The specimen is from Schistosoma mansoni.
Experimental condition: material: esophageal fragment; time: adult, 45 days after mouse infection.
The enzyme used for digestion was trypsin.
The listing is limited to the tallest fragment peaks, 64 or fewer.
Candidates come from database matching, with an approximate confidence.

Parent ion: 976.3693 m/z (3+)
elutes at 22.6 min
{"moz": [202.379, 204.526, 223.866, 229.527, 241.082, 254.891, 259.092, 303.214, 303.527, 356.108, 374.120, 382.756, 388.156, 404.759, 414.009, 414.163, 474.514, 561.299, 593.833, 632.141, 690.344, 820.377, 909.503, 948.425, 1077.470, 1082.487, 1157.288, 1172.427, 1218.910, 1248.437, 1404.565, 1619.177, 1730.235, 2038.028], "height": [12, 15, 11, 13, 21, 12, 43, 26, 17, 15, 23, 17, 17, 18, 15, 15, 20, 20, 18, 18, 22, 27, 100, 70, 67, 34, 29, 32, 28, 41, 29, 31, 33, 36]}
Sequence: KDDEEEDEEENDDEEEEEEEERK
Posterior probability: 0.90
Other possibilities: none
Modified residues: none | Formula: C112H167N29O63 | Theoretical neutral mass: 2926.0755 Da | Share of listed intensity explained: 30% | Bond coverage: 6 of 22 | Protein match: C2H2-type domain-containing protein (A0A5K4F0M7) | Taxon: Schistosoma mansoni
Peaks accounted for: y(2) 303.21, internal DEE-H2O 356.11, internal DEE 374.12, y(4) 561.30, y(5) 690.34, y(7) 948.43, y(8) 1077.47, b(10) 1248.44